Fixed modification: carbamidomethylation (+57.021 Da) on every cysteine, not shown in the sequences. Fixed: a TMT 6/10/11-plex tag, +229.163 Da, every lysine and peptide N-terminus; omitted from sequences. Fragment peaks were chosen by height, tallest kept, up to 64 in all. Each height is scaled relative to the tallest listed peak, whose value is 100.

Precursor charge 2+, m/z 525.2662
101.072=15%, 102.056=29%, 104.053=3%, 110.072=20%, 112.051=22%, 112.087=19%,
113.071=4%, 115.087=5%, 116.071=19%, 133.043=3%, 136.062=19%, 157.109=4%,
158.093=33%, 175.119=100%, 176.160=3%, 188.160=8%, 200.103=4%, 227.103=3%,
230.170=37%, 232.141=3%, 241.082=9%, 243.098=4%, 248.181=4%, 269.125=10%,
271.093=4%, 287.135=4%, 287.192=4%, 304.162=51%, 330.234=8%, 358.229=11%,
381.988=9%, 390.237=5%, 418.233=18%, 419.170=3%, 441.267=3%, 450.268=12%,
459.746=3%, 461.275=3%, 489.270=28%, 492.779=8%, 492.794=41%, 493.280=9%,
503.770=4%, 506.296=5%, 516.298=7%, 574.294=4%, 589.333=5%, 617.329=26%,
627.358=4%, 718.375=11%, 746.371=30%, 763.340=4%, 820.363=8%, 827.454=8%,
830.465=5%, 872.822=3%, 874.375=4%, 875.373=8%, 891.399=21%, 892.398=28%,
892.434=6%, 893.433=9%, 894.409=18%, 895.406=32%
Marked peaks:
* 175.119 = y1
* 304.162 = y2
* 763.340 = y6
* 287.192 = b1
* 418.233 = b2
* 489.270 = b3
* 617.329 = b4
* 746.371 = b5
* 157.109 = y1-H2O
* 158.093 = y1-NH3
* 287.135 = y2-NH3
* 390.237 = a2
* 461.275 = a3
* 589.333 = a4
* 718.375 = a5
* 101.072 = Imm-Q
* 102.056 = Imm-E
* 104.053 = Imm-M
* 112.087 = Imm-R-NH3
* 230.170 = tag ion
Interpretation: GMAQEER (confident, 99%)
Molecular formula: C39[13C]4H73N12[15N]O15S | Theoretical neutral mass: 1048.5174 Da | Precursor mass error: +0.4 ppm | Bonds covered: 6 of 6 | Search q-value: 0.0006 | Protein match: ATP-dependent RNA helicase DDX39A (DDX39A, O00148) | Location: 319-325 | Organism: Homo sapiens

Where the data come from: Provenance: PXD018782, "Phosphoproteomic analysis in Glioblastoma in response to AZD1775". Sample source (organism): Homo sapiens. Enzyme: trypsin. Fragmentation | HCD.